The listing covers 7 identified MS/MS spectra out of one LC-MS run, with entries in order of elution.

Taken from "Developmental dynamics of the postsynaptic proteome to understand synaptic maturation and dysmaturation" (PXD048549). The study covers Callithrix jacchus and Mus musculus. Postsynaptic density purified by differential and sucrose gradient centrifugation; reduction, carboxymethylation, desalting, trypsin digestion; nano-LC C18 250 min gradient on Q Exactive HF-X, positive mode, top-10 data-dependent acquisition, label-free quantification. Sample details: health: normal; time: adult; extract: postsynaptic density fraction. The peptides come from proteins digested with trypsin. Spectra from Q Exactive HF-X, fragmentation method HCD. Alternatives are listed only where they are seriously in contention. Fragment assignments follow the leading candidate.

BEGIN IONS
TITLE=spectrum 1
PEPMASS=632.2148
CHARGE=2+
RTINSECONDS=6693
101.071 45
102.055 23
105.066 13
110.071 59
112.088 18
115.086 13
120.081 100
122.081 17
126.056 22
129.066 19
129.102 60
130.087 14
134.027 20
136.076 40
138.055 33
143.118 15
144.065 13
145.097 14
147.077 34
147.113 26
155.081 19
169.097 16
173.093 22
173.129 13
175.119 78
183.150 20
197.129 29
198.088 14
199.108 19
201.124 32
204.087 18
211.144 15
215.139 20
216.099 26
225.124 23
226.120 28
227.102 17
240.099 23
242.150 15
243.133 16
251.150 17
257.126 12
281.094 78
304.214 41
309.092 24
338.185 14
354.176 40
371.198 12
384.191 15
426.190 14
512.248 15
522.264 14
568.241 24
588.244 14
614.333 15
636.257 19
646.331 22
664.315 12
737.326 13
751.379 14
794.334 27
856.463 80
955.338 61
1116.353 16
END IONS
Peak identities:
- imm(F), 120.081
- a2, 281.094
- y1, 175.119
- y7, 955.338
- imm(H), 110.071
- imm(Y), 136.076
- y6, 794.334
- b2, 309.092
- y4, 636.257
- imm(R-NH3), 112.088
- y8, 1116.353
- y2, 338.185
First choice: FC[+58.0055]C[+58.0055]GTC[+58.0055]HYR
ID confidence: high
Calculated mass: 1262.4155 Da

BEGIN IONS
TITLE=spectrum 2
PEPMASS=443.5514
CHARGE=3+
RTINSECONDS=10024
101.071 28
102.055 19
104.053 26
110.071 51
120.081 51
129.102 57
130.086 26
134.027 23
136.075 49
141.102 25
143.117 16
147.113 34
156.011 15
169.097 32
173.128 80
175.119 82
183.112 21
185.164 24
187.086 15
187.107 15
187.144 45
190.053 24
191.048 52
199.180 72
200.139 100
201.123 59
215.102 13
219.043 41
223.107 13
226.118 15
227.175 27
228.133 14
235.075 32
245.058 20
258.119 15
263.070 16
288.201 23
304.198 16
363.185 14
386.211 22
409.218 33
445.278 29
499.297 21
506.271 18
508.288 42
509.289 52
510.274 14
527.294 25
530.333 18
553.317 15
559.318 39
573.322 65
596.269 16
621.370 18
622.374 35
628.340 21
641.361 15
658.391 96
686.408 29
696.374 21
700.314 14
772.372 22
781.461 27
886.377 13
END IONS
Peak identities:
- y1, 175.119
- a2, 191.048
- imm(H), 110.071
- imm(F), 120.081
- b2, 219.043
- y5, 559.318
- y6, 696.374
- imm(E), 102.055
- y9(2+), 506.271
First choice: GC[+58.0055]VPAFHGVVER
ID confidence: fairly high
Calculated mass: 1327.6343 Da

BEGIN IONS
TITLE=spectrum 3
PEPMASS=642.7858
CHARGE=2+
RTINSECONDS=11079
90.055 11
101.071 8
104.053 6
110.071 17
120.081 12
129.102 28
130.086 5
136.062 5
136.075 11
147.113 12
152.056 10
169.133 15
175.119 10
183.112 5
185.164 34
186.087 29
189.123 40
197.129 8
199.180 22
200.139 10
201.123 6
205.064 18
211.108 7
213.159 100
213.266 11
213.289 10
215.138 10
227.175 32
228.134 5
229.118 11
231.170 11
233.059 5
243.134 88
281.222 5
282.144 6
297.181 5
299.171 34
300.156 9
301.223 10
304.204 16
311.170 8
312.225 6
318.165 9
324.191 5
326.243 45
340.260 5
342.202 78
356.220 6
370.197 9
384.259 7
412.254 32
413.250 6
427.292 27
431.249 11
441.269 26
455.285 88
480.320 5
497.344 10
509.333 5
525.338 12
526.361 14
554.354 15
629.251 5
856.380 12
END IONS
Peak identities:
- y1-H2O, 129.102
- a2, 205.064
- y1, 147.113
- y7, 856.380
- imm(Y), 136.075
- y2-H2O, 200.139
- y2-NH3, 201.123
- b2, 233.059
- y1-NH3, 130.086
- y5, 629.251
First choice: C[+58.0055]APVNISC[+58.0055]YAK
ID confidence: fairly high
Calculated mass: 1283.5526 Da

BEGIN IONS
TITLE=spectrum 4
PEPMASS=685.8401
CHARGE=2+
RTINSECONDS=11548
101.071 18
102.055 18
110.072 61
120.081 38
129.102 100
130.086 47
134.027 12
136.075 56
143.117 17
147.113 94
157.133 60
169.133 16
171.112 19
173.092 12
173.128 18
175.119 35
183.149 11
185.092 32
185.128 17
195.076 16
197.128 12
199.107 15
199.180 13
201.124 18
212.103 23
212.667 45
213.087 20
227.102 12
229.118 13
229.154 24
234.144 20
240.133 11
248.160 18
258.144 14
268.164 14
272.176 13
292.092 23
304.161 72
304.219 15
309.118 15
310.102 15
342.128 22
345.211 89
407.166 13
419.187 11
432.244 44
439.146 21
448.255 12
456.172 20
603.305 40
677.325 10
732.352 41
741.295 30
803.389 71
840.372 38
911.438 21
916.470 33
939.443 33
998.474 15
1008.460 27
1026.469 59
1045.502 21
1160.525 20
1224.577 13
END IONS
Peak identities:
- y1-H2O, 129.102
- y1, 147.113
- y3, 345.211
- b8, 1026.469
- y1-NH3, 130.086
- y4, 432.244
- imm(F), 120.081
- b6, 840.372
- b7, 939.443
- b5, 741.295
- b8-H2O, 1008.460
- a7, 911.438
- imm(E), 102.055
- y2, 248.160
- a8, 998.474
- b10, 1224.577
- parent-NH3(2+), 677.325
First choice: RFC[+58.0055]FEVVSPTK
ID confidence: high
Calculated mass: 1369.6700 Da

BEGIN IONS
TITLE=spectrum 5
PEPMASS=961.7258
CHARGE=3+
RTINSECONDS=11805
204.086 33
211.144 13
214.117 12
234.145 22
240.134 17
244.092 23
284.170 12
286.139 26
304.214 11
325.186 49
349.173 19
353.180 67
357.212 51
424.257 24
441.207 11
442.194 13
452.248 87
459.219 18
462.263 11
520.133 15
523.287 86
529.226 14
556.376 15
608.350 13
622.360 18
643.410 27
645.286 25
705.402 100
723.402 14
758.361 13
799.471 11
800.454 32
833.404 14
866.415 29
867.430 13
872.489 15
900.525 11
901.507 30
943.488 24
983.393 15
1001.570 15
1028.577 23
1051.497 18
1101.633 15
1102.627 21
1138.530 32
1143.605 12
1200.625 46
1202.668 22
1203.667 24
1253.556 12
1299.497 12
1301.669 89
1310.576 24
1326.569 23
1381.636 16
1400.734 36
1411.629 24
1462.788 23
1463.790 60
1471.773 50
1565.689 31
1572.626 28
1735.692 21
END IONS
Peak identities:
- y6, 705.402
- PNL internal, 325.186
- y10, 1138.530
- y7, 866.415
- y14, 1572.626
- b3, 286.139
- y12, 1310.576
- y13, 1411.629
- y15, 1735.692
- y9, 1051.497
- y17(2+), 983.393
- NEC[+58.0055]D internal, 520.133
- b5, 529.226
- y5, 608.350
- y2, 284.170
- y11, 1253.556
- y22(2+), 1299.497
First choice: DAVNEC[+58.0055]DITEYC[+58.0055]TGDSGQC[+58.0055]PPNLHK
ID confidence: fairly high
Calculated mass: 2882.1317 Da

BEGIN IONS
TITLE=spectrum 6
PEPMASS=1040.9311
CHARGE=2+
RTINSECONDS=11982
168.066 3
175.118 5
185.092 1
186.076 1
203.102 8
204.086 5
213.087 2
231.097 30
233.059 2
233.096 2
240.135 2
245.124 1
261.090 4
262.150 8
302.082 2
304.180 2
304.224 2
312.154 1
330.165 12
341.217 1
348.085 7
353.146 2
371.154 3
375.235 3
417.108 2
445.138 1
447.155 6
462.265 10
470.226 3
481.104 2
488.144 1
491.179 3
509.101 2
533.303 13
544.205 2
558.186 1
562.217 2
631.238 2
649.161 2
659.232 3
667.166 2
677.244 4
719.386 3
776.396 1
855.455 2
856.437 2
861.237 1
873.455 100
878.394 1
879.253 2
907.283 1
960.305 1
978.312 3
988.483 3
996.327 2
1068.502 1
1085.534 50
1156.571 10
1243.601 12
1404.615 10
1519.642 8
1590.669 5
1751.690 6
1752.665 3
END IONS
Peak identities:
- y8, 873.455
- y10, 1085.534
- b2, 231.097
- y5, 533.303
- b3, 330.165
- y12, 1243.601
- y4, 462.265
- y11, 1156.571
- y13, 1404.615
- y14, 1519.642
- y2, 262.150
- a2, 203.102
- C[+58.0055]AD internal, 348.085
- y16, 1751.690
- VC[+58.0055]AD internal, 447.155
- y15, 1590.669
- y1, 175.118
- b6, 677.244
- VC[+58.0055] internal, 261.090
- b6-H2O, 659.232
- b4, 491.179
- SAPD internal, 371.154
- y3, 375.235
- y6, 719.386
- y9, 988.483
- b9-H2O, 978.312
- b5, 562.217
- b9, 996.327
- VC[+58.0055]-CO internal, 233.096
- C[+58.0055]ADC[+58.0055] internal, 509.101
- b2-H2O, 213.087
- y8-NH3, 856.437
- C[+58.0055]A internal, 233.059
- b5-H2O, 544.205
- y7, 776.396
- b3-H2O, 312.154
- y2-NH3, 245.124
- y10-NH3, 1068.502
- b8-H2O, 907.283
First choice: TEVC[+58.0055]ADC[+58.0055]SAPDPGWASISR
ID confidence: high
Calculated mass: 2079.8514 Da

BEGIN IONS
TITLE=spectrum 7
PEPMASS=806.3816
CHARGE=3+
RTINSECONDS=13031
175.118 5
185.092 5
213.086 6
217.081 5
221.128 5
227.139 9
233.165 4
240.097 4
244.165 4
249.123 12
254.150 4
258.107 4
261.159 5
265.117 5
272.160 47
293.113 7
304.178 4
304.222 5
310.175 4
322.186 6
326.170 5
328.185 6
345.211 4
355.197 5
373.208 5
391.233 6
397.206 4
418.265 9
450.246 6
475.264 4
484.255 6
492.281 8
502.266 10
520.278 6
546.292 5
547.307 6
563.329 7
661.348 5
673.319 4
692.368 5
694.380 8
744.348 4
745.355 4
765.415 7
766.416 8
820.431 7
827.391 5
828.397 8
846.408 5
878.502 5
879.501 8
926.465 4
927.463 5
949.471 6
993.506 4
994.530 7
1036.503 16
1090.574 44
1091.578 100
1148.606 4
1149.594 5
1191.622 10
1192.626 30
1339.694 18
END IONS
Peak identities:
- y8, 1036.503
- y4, 563.329
- y6, 820.431
- b2, 293.113
- y7, 949.471
- y2, 322.186
- y3, 450.246
- y9, 1149.594
- y5, 692.368
- y1, 175.118
- a2, 265.117
- y2-H2O, 304.178
First choice: YEFEQNLSEQLSEQELQFR
ID confidence: fairly high
Calculated mass: 2416.1183 Da
Further peaks fit a co-eluting peptide: TGLFTPDLAFEATVK (2+), giving b3 272.160, y4 418.265, b5 520.278, y5 547.307, y6 694.380, y7 765.415, y8 878.502, y10 1090.574, y11 1191.622